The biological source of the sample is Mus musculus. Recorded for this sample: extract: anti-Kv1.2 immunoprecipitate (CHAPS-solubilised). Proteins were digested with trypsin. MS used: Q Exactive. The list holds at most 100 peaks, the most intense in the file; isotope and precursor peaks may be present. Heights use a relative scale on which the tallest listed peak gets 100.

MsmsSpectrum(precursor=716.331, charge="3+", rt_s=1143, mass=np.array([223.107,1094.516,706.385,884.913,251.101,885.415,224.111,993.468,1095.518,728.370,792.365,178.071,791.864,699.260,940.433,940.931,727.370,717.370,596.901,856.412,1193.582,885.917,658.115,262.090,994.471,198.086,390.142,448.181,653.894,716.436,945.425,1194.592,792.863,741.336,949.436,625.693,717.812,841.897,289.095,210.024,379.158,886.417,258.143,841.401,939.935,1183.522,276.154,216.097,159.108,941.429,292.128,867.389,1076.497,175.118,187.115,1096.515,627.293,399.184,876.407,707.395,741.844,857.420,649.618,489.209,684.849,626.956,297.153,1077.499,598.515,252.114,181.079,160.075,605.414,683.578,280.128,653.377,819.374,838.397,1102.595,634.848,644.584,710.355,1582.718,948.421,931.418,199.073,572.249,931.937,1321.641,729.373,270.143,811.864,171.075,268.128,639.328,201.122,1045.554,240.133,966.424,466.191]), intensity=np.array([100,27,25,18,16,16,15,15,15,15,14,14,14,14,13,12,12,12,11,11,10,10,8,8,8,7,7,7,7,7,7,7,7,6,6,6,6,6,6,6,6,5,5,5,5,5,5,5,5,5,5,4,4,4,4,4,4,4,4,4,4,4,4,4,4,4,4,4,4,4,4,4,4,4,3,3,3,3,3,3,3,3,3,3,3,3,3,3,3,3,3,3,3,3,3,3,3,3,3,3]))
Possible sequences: {"SYQSVTC(+57.02)QVTHEGH(+57.02)TVEK": "favoured, 70%"}
Measured neutral mass: 2145.971 Da
Fragment annotation: 223.107 -> a2, 1094.516 -> y9, 884.913 -> y15^2+, 251.101 -> b2, 885.415 -> y15^2+ isotope, 224.111 -> a2 isotope, 993.468 -> y8, 1095.518 -> y9 isotope, 792.365 -> y13^2+ isotope, 791.864 -> y13^2+, 940.433 -> y16-17^2+, 940.931 -> y16-17^2+ isotope, 727.370 -> y6, 856.412 -> y7, 1193.582 -> y10, 885.917 -> y15^2+ 2nd isotope, 994.471 -> y8 isotope, 198.086 -> internal-QS-18, 390.142 -> internal-TC(+57.02)Q, 448.181 -> b4-18, 1194.592 -> y10 isotope, 792.863 -> y13^2+ 2nd isotope, 741.336 -> y12^2+, 841.897 -> y14^2+ isotope, 289.095 -> internal-C(+57.02)Q, 379.158 -> b3, 886.417 -> y15^2+ 3rd isotope, 258.143 -> y2-18, 841.401 -> y14^2+, 939.935 -> y16-18^2+, 276.154 -> y2, 216.097 -> internal-QS, 941.429 -> y16-17^2+ 2nd isotope, 292.128 -> internal-YQ, 1076.497 -> y9-18, 1096.515 -> y9 2nd isotope, 876.407 -> y15-17^2+, 741.844 -> y12^2+ isotope, 857.420 -> y7 isotope, 489.209 -> internal-VTC(+57.02)Q, 1077.499 -> y9-18 isotope, 838.397 -> y7-18, 1582.718 -> y13, 1321.641 -> y11, 201.122 -> internal-VT, 466.191 -> b4